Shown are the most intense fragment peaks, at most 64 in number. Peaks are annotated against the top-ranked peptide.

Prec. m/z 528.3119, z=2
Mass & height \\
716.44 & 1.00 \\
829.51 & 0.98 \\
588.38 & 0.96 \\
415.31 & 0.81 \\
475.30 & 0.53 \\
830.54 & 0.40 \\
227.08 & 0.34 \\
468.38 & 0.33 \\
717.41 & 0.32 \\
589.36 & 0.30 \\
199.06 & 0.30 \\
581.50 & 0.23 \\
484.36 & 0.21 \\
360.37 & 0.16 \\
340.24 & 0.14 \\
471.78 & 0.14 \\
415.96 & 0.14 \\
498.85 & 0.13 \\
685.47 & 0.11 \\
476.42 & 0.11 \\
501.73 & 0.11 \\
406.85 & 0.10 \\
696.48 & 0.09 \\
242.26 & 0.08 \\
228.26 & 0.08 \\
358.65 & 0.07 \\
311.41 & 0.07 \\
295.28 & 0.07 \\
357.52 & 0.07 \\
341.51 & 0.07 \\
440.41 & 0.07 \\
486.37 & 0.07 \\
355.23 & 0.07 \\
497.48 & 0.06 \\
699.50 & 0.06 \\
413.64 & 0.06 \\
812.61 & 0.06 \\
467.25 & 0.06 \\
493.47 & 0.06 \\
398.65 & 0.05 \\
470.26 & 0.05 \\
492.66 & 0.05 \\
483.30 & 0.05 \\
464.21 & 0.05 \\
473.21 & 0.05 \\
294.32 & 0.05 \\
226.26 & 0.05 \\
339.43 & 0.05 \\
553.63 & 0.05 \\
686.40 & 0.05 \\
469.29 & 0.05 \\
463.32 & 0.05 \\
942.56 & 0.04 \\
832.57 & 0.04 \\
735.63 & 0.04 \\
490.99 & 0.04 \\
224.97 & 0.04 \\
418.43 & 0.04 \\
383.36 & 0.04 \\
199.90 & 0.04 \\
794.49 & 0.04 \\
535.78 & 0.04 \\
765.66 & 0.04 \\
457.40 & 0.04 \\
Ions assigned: 199.06 a(2); 227.08 b(2); 340.24 b(3); 415.31 y(6)^2+; 440.41 a(4); 468.38 b(4); 469.29 b(4) isotope; 471.78 y(7)^2+; 588.38 y(4); 589.36 y(4) isotope; 716.44 y(5); 717.41 y(5) isotope; 829.51 y(6); 830.54 y(6) isotope; 942.56 y(7)
Best hit: LLLKAVY[+79.9663]R (confidence 0.98)
Formula: C47H83N12O13P
Calculated mass: 1054.5940 Da
Share of listed intensity explained: 61%
Precursor neutral mass: 1054.609 Da

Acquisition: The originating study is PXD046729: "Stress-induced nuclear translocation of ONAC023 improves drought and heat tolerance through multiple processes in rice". The sample was sourced from Oryza sativa. Source instrument: LTQ Orbitrap Velos. Expect fragment mass errors of up to 0.5 m/z.